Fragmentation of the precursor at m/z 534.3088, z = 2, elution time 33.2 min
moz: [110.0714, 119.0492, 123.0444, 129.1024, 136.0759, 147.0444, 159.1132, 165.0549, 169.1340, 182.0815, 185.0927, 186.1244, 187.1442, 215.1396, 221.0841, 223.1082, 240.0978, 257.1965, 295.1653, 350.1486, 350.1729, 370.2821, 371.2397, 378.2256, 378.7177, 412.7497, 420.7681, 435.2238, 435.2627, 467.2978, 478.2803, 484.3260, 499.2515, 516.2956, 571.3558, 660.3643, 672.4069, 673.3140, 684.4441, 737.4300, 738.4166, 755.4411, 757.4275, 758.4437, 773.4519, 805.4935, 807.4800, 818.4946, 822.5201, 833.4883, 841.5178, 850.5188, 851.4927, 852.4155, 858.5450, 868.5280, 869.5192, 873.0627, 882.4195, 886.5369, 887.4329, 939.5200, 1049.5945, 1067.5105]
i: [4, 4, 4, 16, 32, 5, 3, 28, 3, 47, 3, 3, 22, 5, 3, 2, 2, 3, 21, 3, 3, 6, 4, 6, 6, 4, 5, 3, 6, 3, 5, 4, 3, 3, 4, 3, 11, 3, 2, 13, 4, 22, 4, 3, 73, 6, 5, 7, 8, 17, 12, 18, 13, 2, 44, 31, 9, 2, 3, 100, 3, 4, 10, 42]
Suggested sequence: KKINSTTLY [99%]
Formula: C48H82N12O15
Calculated mass: 1066.6023 Da
Error: +0.7 ppm
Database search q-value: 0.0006
From protein: G-protein coupled receptor 183 (GPR183, P32249)
Residues: 61-69
Protein's organism: Homo sapiens
Precursor neutral mass: 1066.603 Da
Peak assignments: 136.08 is Imm-Y | 182.08 is y1 | 187.14 is TL-28 internal | 215.14 is TL internal | 257.20 is b2 | 295.17 is y2 | 370.28 is b3 | 378.23 is b7-18^2+ | 378.72 is b7-17^2+ | 435.26 is b8-17^2+ | 467.30 is b4-17 | 484.33 is b4 | 571.36 is b5 | 672.41 is b6 | 755.44 is b7-18 | 773.45 is b7 | 858.55 is a8 | 868.53 is b8-18 | 869.52 is b8-17 | 886.54 is b8 | 939.52 is y8

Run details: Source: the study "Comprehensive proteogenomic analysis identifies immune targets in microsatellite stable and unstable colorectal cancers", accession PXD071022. The material is from Homo sapiens. Protease digestion: not performed. What were the spectra measured on? Orbitrap Ascend.